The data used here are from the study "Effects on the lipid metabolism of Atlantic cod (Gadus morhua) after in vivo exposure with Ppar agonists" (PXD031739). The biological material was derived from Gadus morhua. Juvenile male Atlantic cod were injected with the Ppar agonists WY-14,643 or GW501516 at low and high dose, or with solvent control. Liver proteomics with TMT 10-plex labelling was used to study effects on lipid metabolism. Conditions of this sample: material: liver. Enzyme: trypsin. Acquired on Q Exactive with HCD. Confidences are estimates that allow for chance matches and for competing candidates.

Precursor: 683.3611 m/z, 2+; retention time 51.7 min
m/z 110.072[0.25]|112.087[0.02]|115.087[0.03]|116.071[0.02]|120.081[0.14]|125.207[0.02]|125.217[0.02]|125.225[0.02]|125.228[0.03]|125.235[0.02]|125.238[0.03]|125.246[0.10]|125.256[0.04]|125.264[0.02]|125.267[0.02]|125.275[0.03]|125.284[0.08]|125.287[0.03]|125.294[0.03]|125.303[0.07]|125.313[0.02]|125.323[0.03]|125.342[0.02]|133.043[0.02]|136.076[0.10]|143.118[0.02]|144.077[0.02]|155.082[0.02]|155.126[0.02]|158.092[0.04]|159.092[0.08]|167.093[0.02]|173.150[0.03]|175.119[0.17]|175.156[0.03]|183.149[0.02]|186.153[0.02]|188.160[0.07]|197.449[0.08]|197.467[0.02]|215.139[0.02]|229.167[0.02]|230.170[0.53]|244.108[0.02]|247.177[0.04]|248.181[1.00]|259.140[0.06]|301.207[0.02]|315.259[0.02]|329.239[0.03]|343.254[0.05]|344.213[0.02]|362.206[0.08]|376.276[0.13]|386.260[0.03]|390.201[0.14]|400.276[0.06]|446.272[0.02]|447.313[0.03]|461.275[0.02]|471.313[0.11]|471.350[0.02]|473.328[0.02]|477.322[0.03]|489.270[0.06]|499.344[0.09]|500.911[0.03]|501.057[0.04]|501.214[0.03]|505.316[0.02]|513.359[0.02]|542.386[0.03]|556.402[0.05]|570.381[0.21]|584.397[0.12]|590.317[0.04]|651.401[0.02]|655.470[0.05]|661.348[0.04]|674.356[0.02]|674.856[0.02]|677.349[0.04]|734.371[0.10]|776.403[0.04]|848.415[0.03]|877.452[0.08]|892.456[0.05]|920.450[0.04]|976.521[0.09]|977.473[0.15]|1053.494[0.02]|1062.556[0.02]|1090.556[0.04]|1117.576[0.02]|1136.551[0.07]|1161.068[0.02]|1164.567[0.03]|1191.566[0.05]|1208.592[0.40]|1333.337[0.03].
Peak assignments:
y1: 175.119
y4: 446.272
y7: 776.403
y8: 877.452
y9: 976.521
b1: 390.201
b2: 489.270
b3: 590.317
b4: 677.349
b5: 734.371
b6: 920.450
b7: 977.473
b8: 1090.556
y1-NH3: 158.092
y2-NH3: 259.140
a1: 362.206
a2: 461.275
a6: 892.456
a8: 1062.556
parent-H2O 2+: 674.356
immonium R-NH3: 112.087
immonium C(cam): 133.043
immonium W: 159.092
cleaved tag: 230.170
parent-H2O 2+ M+1: 674.856
Peptide candidates:
#1 (+229.16)-C(+57.02)VTSGWGLTR - confident, 99%
PTMs: a TMT 6/10/11-plex tag on the N-terminus and carbamidomethylation on C1
Chemical formula: C56[13C]4H97N16[15N]O17S
Theoretical neutral mass: 1364.7074 Da
Error: +0.2 ppm
Intensity explained: 30%
Cleavages seen: 9 of 9
Precursor neutral mass: 1364.708 Da